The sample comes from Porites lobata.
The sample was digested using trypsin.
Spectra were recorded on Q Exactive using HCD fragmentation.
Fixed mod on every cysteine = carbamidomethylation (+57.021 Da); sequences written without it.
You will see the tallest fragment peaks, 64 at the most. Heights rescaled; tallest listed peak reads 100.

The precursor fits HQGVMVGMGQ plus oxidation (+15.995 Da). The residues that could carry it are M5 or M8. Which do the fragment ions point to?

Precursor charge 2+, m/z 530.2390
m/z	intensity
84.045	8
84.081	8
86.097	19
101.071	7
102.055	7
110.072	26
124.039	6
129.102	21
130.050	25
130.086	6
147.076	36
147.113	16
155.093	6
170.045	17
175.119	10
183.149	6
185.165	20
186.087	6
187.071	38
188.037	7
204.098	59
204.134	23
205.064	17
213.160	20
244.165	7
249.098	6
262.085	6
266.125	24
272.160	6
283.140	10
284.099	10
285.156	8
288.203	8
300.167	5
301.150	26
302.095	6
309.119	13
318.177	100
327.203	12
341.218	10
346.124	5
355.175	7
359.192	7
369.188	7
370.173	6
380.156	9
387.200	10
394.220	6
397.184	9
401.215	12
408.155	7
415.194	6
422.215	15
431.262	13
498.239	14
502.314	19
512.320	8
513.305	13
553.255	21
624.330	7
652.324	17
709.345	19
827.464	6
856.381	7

The ions b(5) at 553.255, b(6) at 652.324 and b(7) at 709.345 fit M8 and not M5. The position is M8, as in HQGVMVGM(+15.99)GQ.

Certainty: confident, 99%
Labelled peaks: 147.076 (y(1)), 204.098 (y(2)), 408.155 (y(4)), 266.125 (b(2)), 422.215 (b(4)), 553.255 (b(5)), 652.324 (b(6)), 709.345 (b(7)), 355.175 (b(7)^2+), 856.381 (b(8)), 130.050 (y(1)-NH3), 186.087 (y(2)-H2O), 187.071 (y(2)-NH3), 249.098 (b(2)-NH3), 394.220 (a(4)), 624.330 (a(6)), 498.239 (prec-CH4SO^2+), 262.085 (internal GM(+15.99)G), 285.156 (internal QGV), 84.045 (imm. Q-NH3), 101.071 (imm. Q), 110.072 (imm. H)